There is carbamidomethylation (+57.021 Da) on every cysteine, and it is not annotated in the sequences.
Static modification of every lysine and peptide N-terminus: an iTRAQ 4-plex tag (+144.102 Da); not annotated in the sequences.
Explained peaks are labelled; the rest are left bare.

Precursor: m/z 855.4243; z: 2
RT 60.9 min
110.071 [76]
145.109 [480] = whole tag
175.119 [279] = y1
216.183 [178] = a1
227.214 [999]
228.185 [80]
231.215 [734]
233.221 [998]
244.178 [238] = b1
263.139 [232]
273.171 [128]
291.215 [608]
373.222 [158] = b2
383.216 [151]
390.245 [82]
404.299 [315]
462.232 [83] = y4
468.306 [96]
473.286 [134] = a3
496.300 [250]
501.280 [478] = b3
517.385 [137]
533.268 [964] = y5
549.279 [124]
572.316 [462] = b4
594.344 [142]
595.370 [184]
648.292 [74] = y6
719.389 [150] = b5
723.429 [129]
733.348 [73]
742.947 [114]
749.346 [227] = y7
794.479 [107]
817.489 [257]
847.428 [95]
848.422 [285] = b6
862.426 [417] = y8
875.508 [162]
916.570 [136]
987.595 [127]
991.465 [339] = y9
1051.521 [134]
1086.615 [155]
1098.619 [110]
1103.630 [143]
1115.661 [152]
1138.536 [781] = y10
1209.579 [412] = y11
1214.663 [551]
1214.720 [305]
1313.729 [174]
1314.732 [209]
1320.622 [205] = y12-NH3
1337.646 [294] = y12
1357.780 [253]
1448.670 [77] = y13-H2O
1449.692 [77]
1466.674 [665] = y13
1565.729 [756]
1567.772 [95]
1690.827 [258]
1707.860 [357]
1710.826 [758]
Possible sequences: {"VEQAFELTDASAER": "99%"}
PTMs: only the fixed ones; Bond coverage: 11 of 13; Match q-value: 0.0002; Organism: Neisseria gonorrhoeae; Precursor neutral mass: 1708.834 Da
Looks chimeric with: THLVQAVGNELLK (2+, m/z 855.51): 291.215 (y1) | 383.216 (b2) | 404.299 (y2) | 496.300 (b3) | 517.385 (y3) | 595.370 (b4) | 723.429 (b5) | 817.489 (y6) | 987.595 (y8) | 1115.661 (y9) | 1214.720 (y10)

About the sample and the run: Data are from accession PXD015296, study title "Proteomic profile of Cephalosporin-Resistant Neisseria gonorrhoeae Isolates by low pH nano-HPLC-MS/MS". Sampled organism(s): Neisseria gonorrhoeae. Conditions of this sample: material: cells; medium: GC agar; time: 20 h growth; extract: whole-cell lysate, tryptic peptides; itraq channels: reference strain ATCC 49226 (114) and three cephalosporin-resistant clinical isolates (115, 116, 117). Protease for the digest: trypsin. These spectra were measured on Q Exactive.